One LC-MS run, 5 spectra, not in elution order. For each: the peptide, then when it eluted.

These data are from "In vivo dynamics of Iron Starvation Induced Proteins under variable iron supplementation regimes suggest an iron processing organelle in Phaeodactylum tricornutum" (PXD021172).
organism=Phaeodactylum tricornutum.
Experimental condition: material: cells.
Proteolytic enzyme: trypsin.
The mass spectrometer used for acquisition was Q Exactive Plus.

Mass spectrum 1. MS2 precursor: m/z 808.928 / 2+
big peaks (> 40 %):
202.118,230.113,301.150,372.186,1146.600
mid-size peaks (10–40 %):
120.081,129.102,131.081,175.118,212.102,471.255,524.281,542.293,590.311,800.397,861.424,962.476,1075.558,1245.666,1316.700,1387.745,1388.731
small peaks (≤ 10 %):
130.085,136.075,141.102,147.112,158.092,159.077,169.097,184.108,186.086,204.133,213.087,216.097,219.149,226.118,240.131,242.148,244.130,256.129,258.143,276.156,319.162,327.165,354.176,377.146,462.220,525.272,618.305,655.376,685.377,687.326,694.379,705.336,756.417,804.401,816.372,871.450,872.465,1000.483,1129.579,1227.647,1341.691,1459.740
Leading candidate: (+57.02)-TAAAVALTGVDKADEK, 0.85 / something unlisted, 0.15
Matched peaks: 147.112: y1; 276.156: y2; 462.220: y4; 590.311: y5; 705.336: y6; 804.401: y7; 861.424: y8; 962.476: y9; 1075.558: y10; 1146.600: y11; 1245.666: y12; 1316.700: y13; 1387.745: y14; 694.379: y14++; 159.077: b1; 230.113: b2; 301.150: b3; 372.186: b4; 471.255: b5; 542.293: b6; 655.376: b7; 756.417: b8; 1341.691: b14; 129.102: y1-H2O; 130.085: y1-NH3; 258.143: y2-H2O; 687.326: y6-H2O; 1129.579: y11-NH3; 1227.647: y12-H2O; 685.377: y14-H2O++; 212.102: b2-H2O; 354.176: b4-H2O; 524.281: b6-H2O; 131.081: a1; 202.118: a2; 242.148: int. AAV; 244.130: int. DK
Eluted at 29.0 min

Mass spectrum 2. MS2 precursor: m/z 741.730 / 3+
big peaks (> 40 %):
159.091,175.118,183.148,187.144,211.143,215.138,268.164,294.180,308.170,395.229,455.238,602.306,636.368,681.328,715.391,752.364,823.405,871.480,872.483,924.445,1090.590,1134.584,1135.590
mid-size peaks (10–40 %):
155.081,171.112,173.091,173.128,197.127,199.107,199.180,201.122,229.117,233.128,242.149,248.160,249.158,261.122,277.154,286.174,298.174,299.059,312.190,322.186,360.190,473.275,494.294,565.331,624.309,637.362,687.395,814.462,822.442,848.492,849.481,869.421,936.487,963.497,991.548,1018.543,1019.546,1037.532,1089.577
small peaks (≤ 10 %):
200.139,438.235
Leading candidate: (+57.02)-LHFFLVGFAPLTAAGSQSFR, 0.85 / something unlisted, 0.15
Matched peaks: 175.118: y1; 322.186: y2; 624.309: y5; 681.328: y6; 752.364: y7; 823.405: y8; 924.445: y9; 1037.532: y10; 1134.584: y11; 171.112: b1; 308.170: b2; 455.238: b3; 602.306: b4; 715.391: b5; 814.462: b6; 871.480: b7; 1018.543: b8; 1089.577: b9; 687.395: a5; 268.164: int. LTA-H2O; 286.174: int. LTA; 294.180: int. PLT-H2O; 312.190: int. PLT; 872.483: b7 isotope
Eluted at 78.2 min

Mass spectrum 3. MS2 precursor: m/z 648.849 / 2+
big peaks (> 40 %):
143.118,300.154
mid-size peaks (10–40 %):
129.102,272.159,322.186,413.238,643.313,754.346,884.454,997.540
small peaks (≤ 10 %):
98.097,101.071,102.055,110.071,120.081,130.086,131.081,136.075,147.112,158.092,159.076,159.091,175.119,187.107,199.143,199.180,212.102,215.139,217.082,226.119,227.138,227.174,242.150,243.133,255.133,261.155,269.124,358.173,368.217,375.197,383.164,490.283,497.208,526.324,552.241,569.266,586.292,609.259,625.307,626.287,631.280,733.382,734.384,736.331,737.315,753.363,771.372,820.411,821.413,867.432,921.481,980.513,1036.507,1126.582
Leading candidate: (+57.02)-IELLQGPNNNK, 0.85 / something unlisted, 0.15
Matched peaks: 147.112: y1; 261.155: y2; 375.197: y3; 586.292: y5; 643.313: y6; 771.372: y7; 884.454: y8; 997.540: y9; 1126.582: y10; 300.154: b2; 413.238: b3; 526.324: b4; 129.102: y1-H2O; 130.086: y1-NH3; 358.173: y3-NH3; 569.266: y5-NH3; 626.287: y6-NH3; 754.346: y7-NH3; 867.432: y8-NH3; 980.513: y9-NH3; 143.118: a1; 272.159: a2; 199.180: int. LL-CO; 212.102: int. PN; 215.139: int. EL-CO; 227.174: int. LL; 242.150: int. LQ; 243.133: int. EL; 269.124: int. GPN; 383.164: int. GPNN; 101.071: imm. Q; 102.055: imm. E
Eluted at 35.6 min

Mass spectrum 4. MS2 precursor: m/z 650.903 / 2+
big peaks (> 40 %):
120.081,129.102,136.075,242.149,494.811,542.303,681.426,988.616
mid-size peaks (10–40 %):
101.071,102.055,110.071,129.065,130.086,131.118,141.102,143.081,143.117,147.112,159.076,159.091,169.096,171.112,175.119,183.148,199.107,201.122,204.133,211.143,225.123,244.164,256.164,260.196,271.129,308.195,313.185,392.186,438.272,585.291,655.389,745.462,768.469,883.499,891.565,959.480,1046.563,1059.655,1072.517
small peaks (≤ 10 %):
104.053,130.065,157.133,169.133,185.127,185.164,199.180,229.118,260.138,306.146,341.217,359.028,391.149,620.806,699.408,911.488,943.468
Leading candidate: LQAPPLPILNPK, 0.99
Matched peaks: 147.112: y1; 244.164: y2; 681.426: y6; 341.217: y6++; 891.565: y8; 988.616: y9; 494.811: y9++; 1059.655: y10; 242.149: b2; 313.185: b3; 129.102: y1-H2O; 130.086: y1-NH3; 225.123: b2-NH3; 308.195: int. PPL; 438.272: int. PILN; 101.071: imm. Q
Eluted at 57.9 min

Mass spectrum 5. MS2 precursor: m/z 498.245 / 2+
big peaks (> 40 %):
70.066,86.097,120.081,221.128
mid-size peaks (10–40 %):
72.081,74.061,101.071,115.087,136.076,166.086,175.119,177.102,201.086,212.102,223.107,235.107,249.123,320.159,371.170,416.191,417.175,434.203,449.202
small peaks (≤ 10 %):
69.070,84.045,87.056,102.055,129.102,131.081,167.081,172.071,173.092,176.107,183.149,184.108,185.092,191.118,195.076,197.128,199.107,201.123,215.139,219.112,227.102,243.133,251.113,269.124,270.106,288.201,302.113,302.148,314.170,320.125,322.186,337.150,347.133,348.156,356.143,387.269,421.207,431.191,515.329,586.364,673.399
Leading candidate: TFAEIPNGF, 0.99
Matched peaks: 166.086: y1; 223.107: y2; 337.150: y3; 434.203: y4; 249.123: b2; 320.159: b3; 449.202: b4; 320.125: y3-NH3; 416.191: y4-H2O; 417.175: y4-NH3; 302.148: b3-H2O; 431.191: b4-H2O; 74.061: a1; 221.128: a2; 421.207: a4; 172.071: int. NG; 173.092: int. AE-CO; 184.108: int. PN-CO; 191.118: int. FA-CO; 201.086: int. AE; 212.102: int. PN; 215.139: int. EI-CO; 219.112: int. FA; 243.133: int. EI; 269.124: int. PNG; 314.170: int. AEI; 348.156: int. FAE; 70.066: imm. P; 84.045: imm. E-H2O; 86.097: imm. L/I; 87.056: imm. N; 102.055: imm. E; 120.081: imm. F
Eluted at 65.6 min